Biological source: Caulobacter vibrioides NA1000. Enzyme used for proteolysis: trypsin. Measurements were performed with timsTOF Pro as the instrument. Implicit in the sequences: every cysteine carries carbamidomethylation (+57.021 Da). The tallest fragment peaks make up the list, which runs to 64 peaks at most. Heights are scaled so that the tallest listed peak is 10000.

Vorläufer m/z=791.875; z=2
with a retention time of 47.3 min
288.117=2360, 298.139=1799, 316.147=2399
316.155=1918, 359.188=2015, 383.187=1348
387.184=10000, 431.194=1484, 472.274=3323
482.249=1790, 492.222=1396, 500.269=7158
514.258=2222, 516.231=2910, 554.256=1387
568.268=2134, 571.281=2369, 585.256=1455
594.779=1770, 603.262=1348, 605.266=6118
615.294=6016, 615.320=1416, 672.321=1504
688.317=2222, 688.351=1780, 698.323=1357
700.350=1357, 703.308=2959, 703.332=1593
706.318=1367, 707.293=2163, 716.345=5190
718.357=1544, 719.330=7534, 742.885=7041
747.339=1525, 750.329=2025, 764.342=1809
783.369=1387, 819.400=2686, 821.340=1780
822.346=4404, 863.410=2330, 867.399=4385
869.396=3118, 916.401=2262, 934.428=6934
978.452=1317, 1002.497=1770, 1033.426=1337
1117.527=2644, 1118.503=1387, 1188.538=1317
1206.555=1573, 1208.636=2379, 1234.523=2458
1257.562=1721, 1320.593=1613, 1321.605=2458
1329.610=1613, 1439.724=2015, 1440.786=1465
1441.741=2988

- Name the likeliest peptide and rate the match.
  VTDAIDTFGGGTANLM (very high, 99%)

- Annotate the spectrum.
    867.399 y9+
  316.147 b3+ +VTD
  387.184 b4+ +A
  500.269 b5+ +I
  615.294 b6+ +D
  716.345 b7+ +T
  863.410 b8+ +F
  1206.555 b13+
  1320.593 b14+ +N
  431.194 y4-NH3+
  703.308 y8-NH3+
  298.139 b3-H2O+
  698.323 b7-H2O+
  1188.538 b13-H2O+
  359.188 a4+
  472.274 a5+
  688.351 a7+
  288.117 int TDA
  1321.605 b14+ isotope

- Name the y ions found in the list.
  y9.

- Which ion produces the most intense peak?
  At m/z 387.184 the ion is b4+, which denotes the first 4 residues (VTDA), charge 1+.

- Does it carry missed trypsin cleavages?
  Zero.